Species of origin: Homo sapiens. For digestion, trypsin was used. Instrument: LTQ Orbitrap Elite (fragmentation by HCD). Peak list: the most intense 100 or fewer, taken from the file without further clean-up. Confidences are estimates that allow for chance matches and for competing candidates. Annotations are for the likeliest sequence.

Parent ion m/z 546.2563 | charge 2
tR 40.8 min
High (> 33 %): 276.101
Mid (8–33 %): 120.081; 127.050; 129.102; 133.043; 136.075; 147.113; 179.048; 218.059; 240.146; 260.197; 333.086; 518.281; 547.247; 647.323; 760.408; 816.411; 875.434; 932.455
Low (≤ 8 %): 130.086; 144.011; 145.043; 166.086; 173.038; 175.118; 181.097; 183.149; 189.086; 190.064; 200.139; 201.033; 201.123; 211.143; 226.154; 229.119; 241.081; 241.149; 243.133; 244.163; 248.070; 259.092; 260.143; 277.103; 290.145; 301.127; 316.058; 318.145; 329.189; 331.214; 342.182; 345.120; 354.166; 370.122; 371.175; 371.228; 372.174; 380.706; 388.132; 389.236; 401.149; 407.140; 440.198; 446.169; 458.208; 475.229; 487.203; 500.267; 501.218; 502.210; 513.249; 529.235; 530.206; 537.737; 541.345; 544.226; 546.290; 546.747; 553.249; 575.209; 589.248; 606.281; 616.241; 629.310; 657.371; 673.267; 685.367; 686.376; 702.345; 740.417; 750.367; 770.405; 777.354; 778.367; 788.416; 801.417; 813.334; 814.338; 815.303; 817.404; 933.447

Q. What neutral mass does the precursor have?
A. M = (m/z − 1.00728) × 2 = 1090.498 Da.

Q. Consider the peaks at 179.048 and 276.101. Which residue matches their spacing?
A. Gap of 97.053 observed, consistent with residue mass 97.053 for proline (P).

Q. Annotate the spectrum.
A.
179.05 → y1 +C[Carbamidomethyl]
276.10 → y2 +P
407.14 → y3 +M
475.23 → b4
685.37 → b6 +PI
816.41 → b7 +M
502.21 → y4-H2O
211.14 → b2-NH3
458.21 → b4-NH3
657.37 → a6
788.42 → a7
537.74 → p-NH3++
342.18 → internal-PIM
345.12 → internal-SC[Carbamidomethyl]P
371.18 → internal-C[Carbamidomethyl]PI
133.04 → C(cam) immonium
277.10 → y2 isotope
686.38 → b6 isotope

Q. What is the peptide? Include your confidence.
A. KVSC[Carbamidomethyl]PIMPC[Carbamidomethyl] - 95%